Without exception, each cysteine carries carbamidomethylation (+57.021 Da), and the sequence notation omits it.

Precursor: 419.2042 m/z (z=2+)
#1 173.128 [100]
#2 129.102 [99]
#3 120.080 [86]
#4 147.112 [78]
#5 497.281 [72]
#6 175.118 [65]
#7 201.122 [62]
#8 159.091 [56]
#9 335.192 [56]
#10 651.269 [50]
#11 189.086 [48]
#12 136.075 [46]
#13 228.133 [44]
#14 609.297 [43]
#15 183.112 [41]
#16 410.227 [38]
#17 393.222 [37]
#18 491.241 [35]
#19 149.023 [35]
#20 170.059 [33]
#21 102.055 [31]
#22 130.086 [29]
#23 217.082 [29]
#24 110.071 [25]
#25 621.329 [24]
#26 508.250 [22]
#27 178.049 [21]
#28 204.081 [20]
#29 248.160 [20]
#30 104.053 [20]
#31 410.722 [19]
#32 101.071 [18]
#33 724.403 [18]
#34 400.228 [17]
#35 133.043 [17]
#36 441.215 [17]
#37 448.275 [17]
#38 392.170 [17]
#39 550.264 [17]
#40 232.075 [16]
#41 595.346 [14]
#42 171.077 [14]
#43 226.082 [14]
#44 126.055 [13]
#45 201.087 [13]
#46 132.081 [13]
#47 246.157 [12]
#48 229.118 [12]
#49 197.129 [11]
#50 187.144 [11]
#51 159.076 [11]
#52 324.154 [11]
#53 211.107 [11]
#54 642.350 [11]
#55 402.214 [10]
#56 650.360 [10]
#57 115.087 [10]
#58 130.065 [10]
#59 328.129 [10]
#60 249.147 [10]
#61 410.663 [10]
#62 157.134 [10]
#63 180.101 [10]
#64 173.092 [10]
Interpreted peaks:
* 175.118 = y1
* 246.157 = y2
* 393.222 = y3
* 508.250 = y4
* 609.297 = y5
* 229.118 = b2
* 211.107 = b2-H2O
* 102.055 = a1
* 201.122 = a2
* 120.080 = imm F
Suggested sequence: EVTDFAR
Confidence in the match: highly likely
Modifications: none
Calculated monoisotopic mass: 836.4028 Da
Cleavages seen: 5 of 6
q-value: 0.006
Protein match: Large ribosomal subunit protein mL43 (Mrpl43, A0A3L7HY73)
Residues: 50-56
Taxon: Cricetulus griseus
Observed mass: 836.394 Da

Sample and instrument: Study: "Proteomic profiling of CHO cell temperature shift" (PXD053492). The sample was sourced from Cricetulus griseus. Sample conditions: strain: CHO-K1 (monoclonal antibody producing); material: cells; medium: SFM-II; treatment: temperature shift to 31 °C. Proteolysis: trypsin. Tandem mass spectra were obtained on Orbitrap Eclipse by means of HCD fragmentation.